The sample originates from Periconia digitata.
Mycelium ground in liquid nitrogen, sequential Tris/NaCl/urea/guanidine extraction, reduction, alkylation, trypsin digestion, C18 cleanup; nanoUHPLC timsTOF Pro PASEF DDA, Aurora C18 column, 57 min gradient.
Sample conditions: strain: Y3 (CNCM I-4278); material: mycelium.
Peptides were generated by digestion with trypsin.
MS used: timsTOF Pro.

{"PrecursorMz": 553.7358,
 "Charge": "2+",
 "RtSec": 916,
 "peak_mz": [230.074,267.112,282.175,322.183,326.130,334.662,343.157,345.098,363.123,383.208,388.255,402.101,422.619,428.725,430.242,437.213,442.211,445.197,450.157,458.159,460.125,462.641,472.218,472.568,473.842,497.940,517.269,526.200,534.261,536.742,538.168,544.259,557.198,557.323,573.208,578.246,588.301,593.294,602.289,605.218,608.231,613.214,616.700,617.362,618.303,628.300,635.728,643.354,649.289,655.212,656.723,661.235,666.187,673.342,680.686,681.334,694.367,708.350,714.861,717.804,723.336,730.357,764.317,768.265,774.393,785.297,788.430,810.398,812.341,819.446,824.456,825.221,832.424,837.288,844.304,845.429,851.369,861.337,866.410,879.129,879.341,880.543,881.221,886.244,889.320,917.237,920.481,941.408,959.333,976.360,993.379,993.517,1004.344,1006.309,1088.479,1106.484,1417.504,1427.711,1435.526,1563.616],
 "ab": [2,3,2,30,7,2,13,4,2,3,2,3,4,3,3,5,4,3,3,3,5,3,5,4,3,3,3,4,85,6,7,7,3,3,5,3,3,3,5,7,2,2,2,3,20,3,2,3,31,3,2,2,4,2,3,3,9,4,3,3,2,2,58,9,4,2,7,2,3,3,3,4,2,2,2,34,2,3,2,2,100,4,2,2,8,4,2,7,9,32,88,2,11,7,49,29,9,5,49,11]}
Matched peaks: 322.183 (y2 +FR), 437.213 (y3 +D), 534.261 (y4 +P), 649.289 (y5 +D), 764.317 (y6 +D), 879.341 (y7 +D), 993.379 (y8 +N), 343.157 (b3 +LND), 573.208 (b5 +DD), 785.297 (b7 +PD), 861.337 (y7-H2O), 976.360 (y8-NH3), 326.130 (b3-NH3), 768.265 (b7-NH3), 230.074 (internal ND), 345.098 (internal NDD), 460.125 (internal NDDD)
Proposed peptide: LNDDDPDFR
P(correct): 0.99
Other candidates: none in contention
Formula: C46H67N13O19 | Monoisotopic mass: 1105.4676 Da | Mass error: -9.5 ppm | Intensity explained: 50% | Backbone bonds with an ion: 7 of 8 | From protein: TATA-binding protein interacting (TIP20) domain-containing protein (PDIGIT_LOCUS14355, A0A9W4UUV6) | Neutral mass: 1105.457 Da | Order not shown by the fragments: F8-R9